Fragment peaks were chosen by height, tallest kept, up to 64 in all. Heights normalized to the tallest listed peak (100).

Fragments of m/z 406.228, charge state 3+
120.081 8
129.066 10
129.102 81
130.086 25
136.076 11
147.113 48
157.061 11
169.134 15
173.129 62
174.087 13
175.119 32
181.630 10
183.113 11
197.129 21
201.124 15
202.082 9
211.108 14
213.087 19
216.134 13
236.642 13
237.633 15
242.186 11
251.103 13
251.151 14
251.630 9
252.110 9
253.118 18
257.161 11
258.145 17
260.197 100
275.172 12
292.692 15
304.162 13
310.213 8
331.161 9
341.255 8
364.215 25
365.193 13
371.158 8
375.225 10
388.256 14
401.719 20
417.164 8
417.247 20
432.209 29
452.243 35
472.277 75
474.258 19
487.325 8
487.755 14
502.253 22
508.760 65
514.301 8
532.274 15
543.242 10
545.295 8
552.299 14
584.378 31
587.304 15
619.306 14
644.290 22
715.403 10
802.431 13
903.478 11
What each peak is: [(129.102, "y1-H2O"), (130.086, "y1-NH3"), (147.113, "y1"), (251.151, "b2"), (251.630, "b4(2+)"), (257.161, "y2-H2O"), (258.145, "y2-NH3"), (275.172, "y2"), (292.692, "y5(2+)"), (365.193, "b3"), (388.256, "y3"), (474.258, "a4"), (487.325, "y4"), (502.253, "b4"), (584.378, "y5")]
Possible identities: {"IHNHMPVIQK": "99%"}
Monoisotopic mass: 1215.6546 Da
Explained intensity: 26%
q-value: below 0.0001
From protein: Mitochondrial inner membrane protein OXA1L (Oxa1l, G3HRC8)
Residues: 165-174
Precursor neutral mass: 1215.662 Da
Order not shown by the fragments: I1-H2
Probable second peptide in the scan: KIVQQSDLER, charge 3, m/z 405.90; its peaks: y1 175.119, b2 242.186, y2 304.162, b3 341.255, y3 417.247, y4 532.274, y5 619.306

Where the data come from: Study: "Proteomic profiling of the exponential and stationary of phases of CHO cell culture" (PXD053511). The analysed material came from Cricetulus griseus. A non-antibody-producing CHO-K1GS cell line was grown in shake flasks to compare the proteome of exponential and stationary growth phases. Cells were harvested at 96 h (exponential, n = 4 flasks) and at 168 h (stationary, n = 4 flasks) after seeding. The sample: strain: CHO-K1GS (non-antibody producing); material: cell pellet; medium: CD FortiCHO with 4 mM L-glutamine; treatment: cycloheximide before harvest; dose: 100 µg/ml for 5 min; time: 96 h (exponential phase). The peptides come from proteins digested with trypsin. Mass spectrometer: Orbitrap Eclipse. Fragmentation method: HCD.